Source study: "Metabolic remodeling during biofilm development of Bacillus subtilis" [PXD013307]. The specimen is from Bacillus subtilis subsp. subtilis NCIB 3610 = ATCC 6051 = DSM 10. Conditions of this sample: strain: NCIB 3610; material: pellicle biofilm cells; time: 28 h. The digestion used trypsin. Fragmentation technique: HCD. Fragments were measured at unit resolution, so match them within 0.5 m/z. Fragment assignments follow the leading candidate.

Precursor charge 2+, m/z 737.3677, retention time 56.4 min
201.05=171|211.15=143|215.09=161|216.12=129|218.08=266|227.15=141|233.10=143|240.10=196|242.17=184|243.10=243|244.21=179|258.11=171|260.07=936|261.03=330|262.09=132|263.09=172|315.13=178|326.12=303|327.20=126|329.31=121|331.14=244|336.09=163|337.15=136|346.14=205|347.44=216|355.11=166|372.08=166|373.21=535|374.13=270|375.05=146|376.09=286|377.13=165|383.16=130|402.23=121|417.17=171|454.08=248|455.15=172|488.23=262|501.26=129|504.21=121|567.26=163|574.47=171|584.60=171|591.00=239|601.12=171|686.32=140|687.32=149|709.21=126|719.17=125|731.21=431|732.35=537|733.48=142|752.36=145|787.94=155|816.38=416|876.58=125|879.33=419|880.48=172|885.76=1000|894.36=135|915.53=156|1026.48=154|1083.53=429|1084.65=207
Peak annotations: 732.35 -> y8, 879.33 -> y9, 1026.48 -> y10, 1083.53 -> y11, 242.17 -> y2-H2O, 243.10 -> y2-NH3, 567.26 -> a6, 260.07 -> b3 or y2, 733.48 -> y8+i, 880.48 -> y9+i, 1084.65 -> y11+i
Match: AGMMGFFGTGGLSLK
Est. probability: 99%
Chemical formula: C66H104N16O18S2 | Calculated monoisotopic mass: 1472.7156 Da | Precursor mass error: +3.6 ppm | Explained intensity: 25% | Protein's organism: Bacillus subtilis | Precursor neutral mass: 1472.721 Da | Order not fixed by the main ion series: A1-M4, G8-K15